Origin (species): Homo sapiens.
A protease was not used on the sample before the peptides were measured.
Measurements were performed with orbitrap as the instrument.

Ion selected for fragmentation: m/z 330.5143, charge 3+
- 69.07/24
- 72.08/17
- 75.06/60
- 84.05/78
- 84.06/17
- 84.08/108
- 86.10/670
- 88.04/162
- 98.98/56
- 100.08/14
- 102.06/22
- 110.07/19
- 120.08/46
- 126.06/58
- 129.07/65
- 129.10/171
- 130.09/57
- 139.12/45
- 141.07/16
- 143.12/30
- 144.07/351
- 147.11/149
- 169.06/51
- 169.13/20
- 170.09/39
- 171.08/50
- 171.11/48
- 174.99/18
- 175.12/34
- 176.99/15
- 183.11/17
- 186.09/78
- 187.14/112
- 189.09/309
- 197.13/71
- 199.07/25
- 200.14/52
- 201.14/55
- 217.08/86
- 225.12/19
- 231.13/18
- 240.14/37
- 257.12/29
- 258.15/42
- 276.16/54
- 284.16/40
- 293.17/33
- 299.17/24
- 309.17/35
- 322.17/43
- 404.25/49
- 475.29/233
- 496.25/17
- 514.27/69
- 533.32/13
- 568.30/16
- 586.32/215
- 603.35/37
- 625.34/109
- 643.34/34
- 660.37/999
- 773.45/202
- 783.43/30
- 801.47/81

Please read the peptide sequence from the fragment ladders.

In neutral form, the 3+ precursor at m/z 330.5143 has a mass of 988.521 Da.

For the y series, read from the C-terminus and start from water plus a proton (19.018):
y1 147.11: +128.09 = K
y2 276.16: +129.05 = E
y3 404.25: +128.09 = K
y4 475.29: +71.04 = A
y5 603.35: +128.06 = Q
y6 660.37: +57.02 = G
y7 773.45: +113.08 = L/I
Remainder from the last y ion to MH+: 216.08 = maybe C + L/I, or D + T, or E + S; order not shown

Partial sequence: [216.08]LGQAKEK. Each L may be isoleucine.

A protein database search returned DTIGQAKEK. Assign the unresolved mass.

216.08 = DT (calculated 216.075)
The whole peptide comes to 988.519 Da, against 988.521 measured.

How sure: 0.99
What each peak is: 84.05 E-18 immonium; 84.08 K-17 immonium; 86.10 L/I immonium; 88.04 a1; 102.06 E immonium; 129.10 y1-18; 130.09 y1-17; 143.12 internal IG-28; 147.11 y1; 171.11 internal IG; 186.09 internal GQ; 189.09 a2; 199.07 b2-18; 200.14 internal AK; 217.08 b2; 257.12 internal GQA; 258.15 y2-18; 276.16 y2; 293.17 y5-18^2; 299.17 internal IGQ; 322.17 y6-17^2; 404.25 y3; 475.29 y4; 586.32 y5-17; 603.35 y5; 643.34 y6-17; 660.37 y6; 773.45 y7